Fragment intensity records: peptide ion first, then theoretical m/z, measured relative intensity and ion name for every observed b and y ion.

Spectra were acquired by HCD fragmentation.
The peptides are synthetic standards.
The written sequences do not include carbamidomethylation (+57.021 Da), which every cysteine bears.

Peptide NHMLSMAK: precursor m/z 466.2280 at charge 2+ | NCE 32
Mz 147.113 Int 559 (y1)
Mz 218.150 Int 440 (y2)
Mz 252.109 Int 999 (b2)
Mz 349.190 Int 120 (y3)
Mz 383.150 Int 350 (b3)
Mz 409.207 Int 579 (y7²⁺)
Mz 436.222 Int 270 (y4)
Mz 496.234 Int 150 (b4)
Mz 549.307 Int 380 (y5)
Mz 583.266 Int 210 (b5)
Mz 680.347 Int 889 (y6)
Mz 714.306 Int 70 (b6)
Mz 785.343 Int 70 (b7)
Mz 817.406 Int 30 (y7)

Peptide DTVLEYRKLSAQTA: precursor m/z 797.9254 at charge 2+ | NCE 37
Mz 191.103 Int 301 (y2)
Mz 217.082 Int 999 (b2)
Mz 316.150 Int 571 (b3)
Mz 319.161 Int 48 (y3)
Mz 429.234 Int 127 (b4)
Mz 558.277 Int 79 (b5)
Mz 559.814 Int 48 (b9²⁺)
Mz 603.330 Int 32 (b10²⁺)
Mz 640.354 Int 48 (y11²⁺)
Mz 702.878 Int 32 (b12²⁺)
Mz 718.409 Int 32 (y7)
Mz 874.510 Int 127 (y8)
Mz 877.441 Int 111 (b7)
Mz 1005.536 Int 285 (b8)
Mz 1037.574 Int 349 (y9)
Mz 1118.620 Int 127 (b9)
Mz 1166.616 Int 460 (y10)
Mz 1205.652 Int 79 (b10)
Mz 1276.690 Int 79 (b11)
Mz 1279.700 Int 428 (y11)
Mz 1378.769 Int 111 (y12)
Mz 1404.748 Int 63 (b12)

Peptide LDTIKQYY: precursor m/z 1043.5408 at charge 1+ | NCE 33
Mz 182.081 Int 60 (y1)
Mz 229.118 Int 30 (b2)
Mz 330.166 Int 999 (b3)
Mz 443.250 Int 150 (b4)
Mz 473.203 Int 40 (y3)
Mz 601.298 Int 180 (y4)
Mz 699.404 Int 310 (b6)
Mz 714.382 Int 40 (y5)
Mz 862.467 Int 110 (b7)

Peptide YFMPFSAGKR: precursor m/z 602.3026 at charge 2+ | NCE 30
Mz 175.119 Int 70 (y1)
Mz 311.139 Int 559 (b2)
Mz 333.190 Int 20 (y6²⁺)
Mz 360.235 Int 10 (y3)
Mz 381.716 Int 300 (y7²⁺)
Mz 431.272 Int 20 (y4)
Mz 442.180 Int 20 (b3)
Mz 447.237 Int 260 (y8²⁺)
Mz 518.305 Int 90 (y5)
Mz 520.771 Int 20 (y9²⁺)
Mz 665.373 Int 90 (y6)
Mz 762.426 Int 999 (y7)
Mz 893.466 Int 300 (y8)
Mz 1040.535 Int 40 (y9)

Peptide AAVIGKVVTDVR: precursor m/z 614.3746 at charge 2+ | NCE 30
Mz 143.081 Int 50 (b2)
Mz 175.119 Int 50 (y1)
Mz 242.150 Int 470 (b3)
Mz 274.187 Int 999 (y2)
Mz 355.234 Int 90 (b4)
Mz 389.214 Int 30 (y3)
Mz 412.255 Int 30 (b5)
Mz 437.261 Int 90 (y8²⁺)
Mz 490.262 Int 50 (y4)
Mz 493.803 Int 260 (y9²⁺)
Mz 543.338 Int 160 (y10²⁺)
Mz 578.856 Int 70 (y11²⁺)
Mz 589.330 Int 160 (y5)
Mz 639.419 Int 110 (b7)
Mz 688.399 Int 270 (y6)
Mz 738.487 Int 70 (b8)
Mz 816.494 Int 110 (y7)
Mz 873.515 Int 519 (y8)
Mz 954.562 Int 270 (b10)
Mz 986.599 Int 180 (y9)

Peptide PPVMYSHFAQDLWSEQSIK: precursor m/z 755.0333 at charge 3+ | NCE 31
Mz 147.113 Int 350 (y1)
Mz 195.113 Int 60 (b2)
Mz 260.197 Int 120 (y2)
Mz 294.181 Int 120 (b3)
Mz 347.229 Int 230 (y3)
Mz 406.692 Int 529 (b7²⁺)
Mz 425.222 Int 70 (b4)
Mz 439.224 Int 20 (y7²⁺)
Mz 475.287 Int 160 (y4)
Mz 480.226 Int 410 (b8²⁺)
Mz 515.744 Int 300 (b9²⁺)
Mz 579.774 Int 230 (b10²⁺)
Mz 588.285 Int 70 (b5)
Mz 604.330 Int 160 (y5)
Mz 637.287 Int 999 (b11²⁺)
Mz 675.317 Int 210 (b6)
Mz 691.362 Int 619 (y6)
Mz 693.829 Int 230 (b12²⁺)
Mz 786.869 Int 90 (b13²⁺)
Mz 794.891 Int 20 (y13²⁺)
Mz 812.376 Int 519 (b7)
Mz 830.385 Int 100 (b14²⁺)
Mz 877.441 Int 599 (y7)
Mz 894.906 Int 30 (b15²⁺)
Mz 959.444 Int 210 (b8)
Mz 985.459 Int 150 (y16²⁺)
Mz 990.525 Int 260 (y8)
Mz 1030.481 Int 90 (b9)
Mz 1034.994 Int 30 (y17²⁺)
Mz 1083.520 Int 170 (y18²⁺)
Mz 1105.552 Int 290 (y9)
Mz 1233.611 Int 150 (y10)
Mz 1304.648 Int 160 (y11)
Mz 1451.717 Int 20 (y12)

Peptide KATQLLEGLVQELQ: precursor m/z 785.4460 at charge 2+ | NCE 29
Mz 147.076 Int 999 (y1)
Mz 200.139 Int 20 (b2)
Mz 260.160 Int 699 (y2)
Mz 301.187 Int 30 (b3)
Mz 389.203 Int 90 (y3)
Mz 421.243 Int 30 (b8²⁺)
Mz 429.246 Int 40 (b4)
Mz 477.785 Int 130 (b9²⁺)
Mz 517.262 Int 210 (y4)
Mz 527.319 Int 190 (b10²⁺)
Mz 542.330 Int 130 (b5)
Mz 591.348 Int 230 (b11²⁺)
Mz 616.330 Int 100 (y5)
Mz 655.414 Int 240 (b6)
Mz 655.869 Int 569 (b12²⁺)
Mz 712.411 Int 50 (b13²⁺)
Mz 784.456 Int 250 (b7)
Mz 786.436 Int 50 (y7)
Mz 841.478 Int 120 (b8)
Mz 915.478 Int 40 (y8)
Mz 954.562 Int 529 (b9)
Mz 1028.562 Int 20 (y9)
Mz 1053.630 Int 659 (b10)
Mz 1181.689 Int 230 (b11)
Mz 1310.731 Int 330 (b12)
Mz 1423.816 Int 160 (b13)

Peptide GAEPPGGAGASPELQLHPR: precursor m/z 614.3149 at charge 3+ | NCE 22
Mz 129.066 Int 120 (b2)
Mz 258.108 Int 80 (b3)
Mz 602.825 Int 40 (y11²⁺)
Mz 695.365 Int 40 (y14²⁺)
Mz 743.892 Int 519 (y15²⁺)
Mz 792.418 Int 999 (y16²⁺)

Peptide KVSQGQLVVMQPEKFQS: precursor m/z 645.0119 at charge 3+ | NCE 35
Mz 106.050 Int 150 (y1)
Mz 228.171 Int 43 (b2)
Mz 234.108 Int 54 (y2)
Mz 314.674 Int 118 (b6²⁺)
Mz 368.187 Int 225 (y6²⁺)
Mz 371.216 Int 129 (b7²⁺)
Mz 381.177 Int 64 (y3)
Mz 420.751 Int 107 (b8²⁺)
Mz 443.261 Int 32 (b4)
Mz 500.283 Int 64 (b5)
Mz 509.272 Int 301 (y4)
Mz 628.341 Int 472 (b6)
Mz 638.314 Int 86 (y5)
Mz 735.367 Int 999 (y6)
Mz 741.425 Int 837 (b7)
Mz 840.494 Int 859 (b8)
Mz 863.426 Int 32 (y7)
Mz 902.967 Int 97 (y16²⁺)
Mz 939.562 Int 526 (b9)
Mz 994.466 Int 54 (y8)
Mz 1070.603 Int 107 (b10)
Mz 1093.535 Int 43 (y9)
Mz 1198.661 Int 54 (b11)